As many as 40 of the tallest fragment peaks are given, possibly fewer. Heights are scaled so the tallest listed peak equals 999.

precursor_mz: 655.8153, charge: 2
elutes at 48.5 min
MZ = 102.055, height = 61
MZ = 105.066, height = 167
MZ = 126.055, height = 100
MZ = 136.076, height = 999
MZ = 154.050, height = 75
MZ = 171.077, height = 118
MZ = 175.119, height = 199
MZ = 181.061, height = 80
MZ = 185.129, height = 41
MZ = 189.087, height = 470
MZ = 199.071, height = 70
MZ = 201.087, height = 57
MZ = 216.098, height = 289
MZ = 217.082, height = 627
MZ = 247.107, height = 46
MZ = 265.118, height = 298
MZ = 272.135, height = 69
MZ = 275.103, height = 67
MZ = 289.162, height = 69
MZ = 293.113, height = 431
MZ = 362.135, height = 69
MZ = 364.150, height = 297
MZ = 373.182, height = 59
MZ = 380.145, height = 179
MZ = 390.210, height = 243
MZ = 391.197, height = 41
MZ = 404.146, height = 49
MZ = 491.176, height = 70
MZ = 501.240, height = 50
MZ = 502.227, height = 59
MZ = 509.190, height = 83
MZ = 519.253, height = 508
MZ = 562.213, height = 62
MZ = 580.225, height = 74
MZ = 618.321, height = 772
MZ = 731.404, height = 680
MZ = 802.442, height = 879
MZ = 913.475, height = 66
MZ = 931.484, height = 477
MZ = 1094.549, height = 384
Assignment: SQ(deam)YEALVETNR
Certainty: 0.98
Modifications: deamidation on Q2
Formula: C55H87N15O22
Calculated mass: 1309.6150 Da
Precursor mass error: +0.8 ppm
Share of listed intensity explained: 92%
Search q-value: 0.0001
Order taken from the database: S1-Q2
Matched peaks: 102.055 [E immonium] | 136.076 [Y immonium] | 175.119 [y1] | 185.129 [int AL] | 189.087 [a2] | 199.071 [b2-H2O] | 201.087 [int EA] | 216.098 [int TN] | 217.082 [b2] | 265.118 [int Q(deam)Y-CO] | 272.135 [y2-NH3] | 289.162 [y2] | 293.113 [int Q(deam)Y] | 362.135 [b3-H2O] | 364.150 [int YEA] | 373.182 [y3-NH3] | 380.145 [b3] | 390.210 [y3] | 491.176 [b4-H2O] | 501.240 [y4-H2O] | 502.227 [y4-NH3] | 509.190 [b4] | 519.253 [y4] | 562.213 [b5-H2O] | 580.225 [b5] | 618.321 [y5] | 731.404 [y6] | 802.442 [y7] | 913.475 [y8-H2O] | 931.484 [y8] | 1094.549 [y9]

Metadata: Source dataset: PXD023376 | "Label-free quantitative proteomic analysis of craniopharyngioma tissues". The sample was sourced from Homo sapiens. Frozen tumor tissue digested with trypsin; label-free nanoLC-MS/MS on Ultimate 3000 RSLC with EASY-Spray C18 50 cm column coupled to Q Exactive Plus, data-dependent top-15 HCD acquisition. Recorded for this sample: material: tumor tissue; clinical group: adamantinomatous craniopharyngioma. Digestion of the proteins employed trypsin. How were the spectra acquired? On Q Exactive Plus, using HCD.